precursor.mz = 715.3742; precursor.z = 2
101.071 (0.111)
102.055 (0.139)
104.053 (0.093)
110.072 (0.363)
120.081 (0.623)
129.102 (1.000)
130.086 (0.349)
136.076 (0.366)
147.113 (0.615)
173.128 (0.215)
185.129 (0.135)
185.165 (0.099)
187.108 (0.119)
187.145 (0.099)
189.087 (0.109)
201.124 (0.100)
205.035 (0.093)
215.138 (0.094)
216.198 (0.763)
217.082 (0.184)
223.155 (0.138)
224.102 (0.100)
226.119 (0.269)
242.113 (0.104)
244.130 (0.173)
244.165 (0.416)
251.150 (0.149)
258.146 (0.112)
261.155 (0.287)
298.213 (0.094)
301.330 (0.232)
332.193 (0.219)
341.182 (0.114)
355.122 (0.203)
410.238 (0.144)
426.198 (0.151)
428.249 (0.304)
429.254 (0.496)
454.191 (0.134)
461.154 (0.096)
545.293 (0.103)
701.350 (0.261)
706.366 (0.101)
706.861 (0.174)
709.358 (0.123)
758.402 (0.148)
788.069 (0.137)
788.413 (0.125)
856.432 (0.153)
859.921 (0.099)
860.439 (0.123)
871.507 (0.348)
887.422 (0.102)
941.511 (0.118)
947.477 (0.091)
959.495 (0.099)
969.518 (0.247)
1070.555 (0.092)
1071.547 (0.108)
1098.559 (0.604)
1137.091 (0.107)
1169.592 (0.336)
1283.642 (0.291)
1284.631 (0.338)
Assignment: [Gln->pyro-Glu]-QQDVVRFLEANK, probability 0.99
PTMs: cyclisation to pyroglutamate on the N-terminus | Elemental formula: C63H100N18O20 | Monoisotopic mass: 1428.7361 Da | Precursor mass error: -1.6 ppm | Matched intensity: 44% | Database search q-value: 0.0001 | Organism: Mus musculus | Observed mass: 1428.734 Da
Peaks accounted for:
- immonium Q, 101.071
- immonium E, 102.055
- immonium F, 120.081
- y1-H2O, 129.102
- y1-NH3, 130.086
- y1, 147.113
- y2-NH3, 244.130
- y2, 261.155
- y3, 332.193
- b3, 355.122
- a4, 426.198
- b4, 454.191
- p-H2O²⁺, 706.366
- p-NH3²⁺, 706.861
- b6, 709.358
- b7, 856.432
- b8, 969.518
- a9, 1070.555
- b9, 1098.559
- b10, 1169.592
- b11, 1283.642

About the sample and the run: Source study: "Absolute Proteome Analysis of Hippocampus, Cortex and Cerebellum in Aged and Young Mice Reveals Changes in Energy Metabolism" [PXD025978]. The sample analysed here came from Mus musculus. Sample details: strain: C57BL/10J; extract: SDS lysate, MED FASP LysC and trypsin digest. Proteins were proteolysed with trypsin. Instrument = Q Exactive HF; fragmentation = HCD.